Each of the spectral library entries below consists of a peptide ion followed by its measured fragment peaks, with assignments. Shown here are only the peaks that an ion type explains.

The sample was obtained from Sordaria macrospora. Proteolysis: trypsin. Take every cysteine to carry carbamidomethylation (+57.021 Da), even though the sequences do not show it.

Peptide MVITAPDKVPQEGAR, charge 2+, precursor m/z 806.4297
{175.119, 414} "y1"
{197.128, 239} "int. VP"
{203.121, 1290} "a2"
{215.138, 248} "int. IT"
{231.116, 2261} "b2"
{303.177, 435} "y3"
{341.181, 578} "int. PDK"
{344.199, 535} "b3"
{427.237, 1053} "b4-H2O"
{440.248, 411} "int. PDKV"
{445.247, 573} "b4"
{498.273, 626} "b5-H2O"
{516.287, 267} "b5"
{548.791, 776} "y10^2+"
{584.308, 427} "y11^2+"
{634.832, 516} "y12^2+"
{657.331, 2955} "y6"
{691.376, 1092} "y13^2+"
{740.914, 211} "y14^2+"
{756.400, 856} "y7"
{797.427, 311} "p-H2O^2+"
{884.495, 1611} "y8"
{955.520, 519} "b9"
{999.518, 499} "y9"
{1078.570, 214} "y10-H2O"
{1096.574, 10000} "y10"
{1167.610, 1670} "y11"
{1268.659, 2411} "y12"
{1381.739, 661} "y13"
Reliability: 0.99

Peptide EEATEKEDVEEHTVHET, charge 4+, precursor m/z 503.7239
{155.081, 1191} "int. AT-H2O"
{173.092, 1099} "int. AT"
{231.098, 10000} "a2"
{241.082, 6904} "b2-H2O"
{259.094, 1185} "b2"
{312.118, 1748} "b3-H2O"
{386.167, 3076} "y3"
{417.691, 956} "y7-H2O^2+"
{467.221, 1270} "y4-H2O"
{482.217, 1376} "y8-H2O^2+"
{540.748, 1120} "y9^2+"
{561.587, 2343} "y14^3+"
{585.265, 1790} "y15^3+"
{586.278, 1316} "y5"
{598.269, 1285} "y10^2+"
{717.827, 1277} "y12-H2O^2+"
{723.337, 1013} "y6"
{1452.665, 3401} "y12"
{1664.740, 2766} "y14-H2O"
Reliability: 0.99